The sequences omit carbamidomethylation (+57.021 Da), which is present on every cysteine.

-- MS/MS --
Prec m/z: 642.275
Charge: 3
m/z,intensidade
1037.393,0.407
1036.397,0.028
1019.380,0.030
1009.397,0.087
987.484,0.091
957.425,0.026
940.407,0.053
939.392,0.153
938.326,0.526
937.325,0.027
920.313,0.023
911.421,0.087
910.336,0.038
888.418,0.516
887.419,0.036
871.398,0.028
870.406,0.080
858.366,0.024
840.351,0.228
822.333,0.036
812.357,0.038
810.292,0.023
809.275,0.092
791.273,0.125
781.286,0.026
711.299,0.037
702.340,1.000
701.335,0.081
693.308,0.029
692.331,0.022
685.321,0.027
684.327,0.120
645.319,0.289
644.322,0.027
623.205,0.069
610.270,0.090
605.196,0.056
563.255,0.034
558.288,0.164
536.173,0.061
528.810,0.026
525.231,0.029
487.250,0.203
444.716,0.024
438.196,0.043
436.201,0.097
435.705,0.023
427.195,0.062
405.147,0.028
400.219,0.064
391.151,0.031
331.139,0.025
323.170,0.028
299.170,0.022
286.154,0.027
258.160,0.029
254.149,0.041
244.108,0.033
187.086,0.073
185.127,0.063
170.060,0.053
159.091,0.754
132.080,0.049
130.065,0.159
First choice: R[Label:13C(6)15N(4)]SS[Phospho]DSWEVWGSASTNR[Label:13C(6)15N(4)] - favoured or R[Label:13C(6)15N(4)]S[Phospho]SDSWEVWGSASTNR[Label:13C(6)15N(4)] - outside chance
From protein: ADP-ribosylation factor GTPase-activating protein 1 (ARFGAP1, Q8N6T3)
Protein's organism: Homo sapiens
Precursor neutral mass: 1923.803 Da
Fragment matches for the leading candidate: {"159.091": "W immonium", "185.127": "y1", "244.108": "internal-WG", "254.149": "b2", "258.160": "internal-VW-CO", "286.154": "internal-VW", "299.170": "y2", "331.139": "internal-WGS", "400.219": "y3", "405.147": "b6++", "435.705": "y8-H2O++", "436.201": "y8-NH3++", "438.196": "b4-H3PO4", "444.716": "y8++", "487.250": "y4", "525.231": "b5-H3PO4", "536.173": "b4", "558.288": "y5", "563.255": "b9-H3PO4++", "605.196": "b5-H2O", "623.205": "b5", "645.319": "y6", "684.327": "y7-H2O", "685.321": "y7-NH3", "702.340": "y7", "711.299": "b6-H3PO4", "781.286": "a6", "791.273": "b6-H2O", "809.275": "b6", "810.292": "b6 isotope", "840.351": "b7-H3PO4", "870.406": "y8-H2O", "871.398": "y8-NH3", "888.418": "y8", "910.336": "a7", "920.313": "b7-H2O", "938.326": "b7", "987.484": "y9", "1009.397": "a8", "1019.380": "b8-H2O", "1037.393": "b8"}

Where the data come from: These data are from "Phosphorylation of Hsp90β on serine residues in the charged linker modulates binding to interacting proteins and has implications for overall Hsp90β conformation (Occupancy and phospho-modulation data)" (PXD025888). Sampled organism(s): Homo sapiens. Human Hsp90β phosphorylation at two linker serines was measured in cultured cell lines by targeted mass spectrometry, and compared across stresses, drugs and cellular compartments. Wild type and a non-phosphorylatable double alanine mutant were also compared for interacting proteins. MS/MS acquired on Orbitrap Fusion.